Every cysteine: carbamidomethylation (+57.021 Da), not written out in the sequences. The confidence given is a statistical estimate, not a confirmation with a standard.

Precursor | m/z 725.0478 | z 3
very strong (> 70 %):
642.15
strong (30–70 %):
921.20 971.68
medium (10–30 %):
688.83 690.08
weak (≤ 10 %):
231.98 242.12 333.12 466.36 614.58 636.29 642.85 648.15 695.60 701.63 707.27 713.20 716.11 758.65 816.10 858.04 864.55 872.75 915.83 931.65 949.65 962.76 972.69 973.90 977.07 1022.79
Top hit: ACTPIDIDQVEPVSDIVK[Label:13C(6)15N(2)]R[Label:13C(6)15N(4)]
Estimated probability: 0.90
Error: +0.0 ppm; Explained intensity: 78%; Bond coverage: 6 of 18; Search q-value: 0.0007; From protein: Glutamate synthase, large subunit (gltB, A0A0H3KEH4); Organism: Staphylococcus aureus; Stretches of unproven order: A1-C2, I7-E11, P12-R19
Peak assignments:
| m/z | ion |
|---|---|
| 614.58 | y16+++ |
| 642.15 | y17-H2O+++ |
| 648.15 | y17+++ or y5 |
| 758.65 | y13++ |
| 816.10 | y14++ |
| 872.75 | y15++ |
| 921.20 | y16++ |
| 931.65 | y8 |
| 971.68 | y17++ |

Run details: The sample was obtained from Staphylococcus aureus subsp. aureus str. Newman. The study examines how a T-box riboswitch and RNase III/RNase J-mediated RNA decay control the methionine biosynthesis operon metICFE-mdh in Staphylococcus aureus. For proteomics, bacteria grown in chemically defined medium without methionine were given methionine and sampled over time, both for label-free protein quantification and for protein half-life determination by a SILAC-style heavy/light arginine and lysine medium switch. Sample conditions: strain: Newman; material: cells; medium: chemically defined medium without methionine; treatment: methionine addition after methionine deprivation; dose: 10 mM methionine. The digesting enzyme was trypsin. Fragment masses are of low resolution, good to about 0.5 m/z.